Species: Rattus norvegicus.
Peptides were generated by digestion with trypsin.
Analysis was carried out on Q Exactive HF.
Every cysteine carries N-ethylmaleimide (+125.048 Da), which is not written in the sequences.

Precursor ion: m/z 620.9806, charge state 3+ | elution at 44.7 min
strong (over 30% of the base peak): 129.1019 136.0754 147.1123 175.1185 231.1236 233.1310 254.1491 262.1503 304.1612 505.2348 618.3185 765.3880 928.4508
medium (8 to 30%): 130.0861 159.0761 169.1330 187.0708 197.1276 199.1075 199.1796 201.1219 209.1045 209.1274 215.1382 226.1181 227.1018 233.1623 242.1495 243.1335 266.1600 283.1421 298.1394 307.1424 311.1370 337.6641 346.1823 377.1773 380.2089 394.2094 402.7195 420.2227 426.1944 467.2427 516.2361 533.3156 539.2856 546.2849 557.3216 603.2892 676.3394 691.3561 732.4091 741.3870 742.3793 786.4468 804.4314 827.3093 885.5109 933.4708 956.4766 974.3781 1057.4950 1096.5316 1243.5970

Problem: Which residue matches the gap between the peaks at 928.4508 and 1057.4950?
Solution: The match is glutamate (E): gap 129.0442, residue mass 129.0426.

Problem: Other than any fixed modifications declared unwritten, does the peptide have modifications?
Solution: No, none to report.

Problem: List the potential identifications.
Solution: KHPEAQLEYFIQDSR
P(correct): 99%

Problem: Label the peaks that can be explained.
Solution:
Imm-Y: 136.0754
y1: 175.1185
internal PE-CO: 199.1075
internal LE-CO: 215.1382
internal PE: 227.1018
internal QL: 242.1495
internal LE: 243.1335
y2: 262.1503
b2: 266.1600
internal YF-CO: 283.1421
internal PEA: 298.1394
internal YF: 311.1370
b6-NH3 2+: 337.6641
b6 2+: 346.1823
y3: 377.1773
b7-NH3 2+: 394.2094
b7 2+: 402.7195
internal PEAQ: 426.1944
b8 2+: 467.2427
y4: 505.2348
y5: 618.3185
y11-H2O 2+: 676.3394
b6: 691.3561
y6: 765.3880
b7: 804.4314
y7: 928.4508
b8: 933.4708
y8: 1057.4950
b9: 1096.5316
b10: 1243.5970

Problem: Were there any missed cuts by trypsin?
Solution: Yes: after K1 (1 in all).

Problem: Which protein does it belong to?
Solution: Acyl-CoA synthetase family member 3 (Acsf3, D3ZUX7), residues 211 to 225.